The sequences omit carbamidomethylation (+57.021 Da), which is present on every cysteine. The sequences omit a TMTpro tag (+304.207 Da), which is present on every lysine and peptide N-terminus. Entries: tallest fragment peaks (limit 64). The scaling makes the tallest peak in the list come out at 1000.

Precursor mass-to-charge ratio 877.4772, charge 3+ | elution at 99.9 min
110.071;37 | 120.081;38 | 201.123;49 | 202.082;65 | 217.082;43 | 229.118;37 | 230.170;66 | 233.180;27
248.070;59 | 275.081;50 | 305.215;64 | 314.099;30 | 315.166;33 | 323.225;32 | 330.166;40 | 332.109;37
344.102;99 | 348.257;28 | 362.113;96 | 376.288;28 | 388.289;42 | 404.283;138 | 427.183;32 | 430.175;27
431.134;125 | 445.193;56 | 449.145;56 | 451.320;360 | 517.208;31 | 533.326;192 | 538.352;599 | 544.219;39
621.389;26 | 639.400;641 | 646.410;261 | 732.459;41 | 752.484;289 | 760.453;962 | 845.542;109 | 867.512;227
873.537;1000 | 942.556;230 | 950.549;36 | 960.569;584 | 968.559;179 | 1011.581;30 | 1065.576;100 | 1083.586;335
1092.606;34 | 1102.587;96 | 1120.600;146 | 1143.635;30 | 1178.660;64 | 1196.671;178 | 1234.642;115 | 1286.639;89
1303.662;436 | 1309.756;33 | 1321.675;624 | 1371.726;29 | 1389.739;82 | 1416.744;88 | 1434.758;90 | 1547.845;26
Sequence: VELNISCNSLLDTDLTSK
Estimated confidence: confident, 99%
Elemental formula: C100[13C]14H194N24[15N]4O39S
Explained intensity: 92%
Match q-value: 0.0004
Precursor neutral mass: 2629.410 Da
Residues whose order the peaks leave open: none
Assigned peaks:
201.12	internal-IS
202.08	internal-NS
217.08	internal-DT
229.12	internal-LD
248.07	internal-SC
275.08	internal-CN
305.22	whole tag
314.10	internal-DTD-H2O
315.17	internal-NIS
330.17	internal-LDT
332.11	internal-DTD
344.10	internal-SCN-H2O
362.11	internal-SCN
376.29	a1
404.28	b1
445.19	internal-LDTD
449.15	internal-SCNS
451.32	y1
533.33	b2
538.35	y2
621.39	y3-H2O
639.40	y3
646.41	b3
732.46	a4
752.48	y4
760.45	b4
845.54	a5
867.51	y5
873.54	b5
942.56	b6-H2O
950.55	y6-H2O
960.57	b6
968.56	y6
1065.58	y7-H2O
1083.59	y7
1092.61	a7
1102.59	b7-H2O
1120.60	b7
1178.66	y8-H2O
1196.67	y8
1234.64	b8
1303.66	b9-H2O
1309.76	y9
1321.68	b9
1416.74	b10-H2O
1434.76	b10
1547.85	b11

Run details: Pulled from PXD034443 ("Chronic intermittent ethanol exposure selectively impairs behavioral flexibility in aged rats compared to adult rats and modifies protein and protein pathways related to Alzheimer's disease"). The sample under study is from Rattus norvegicus. Sample conditions: material: hippocampus; time: young adult (8 weeks old at start); tmt mix: ethanol gavage and water gavage rats; fraction: 4. For digestion, trypsin was used. The instrument in this experiment was Q Exactive HF.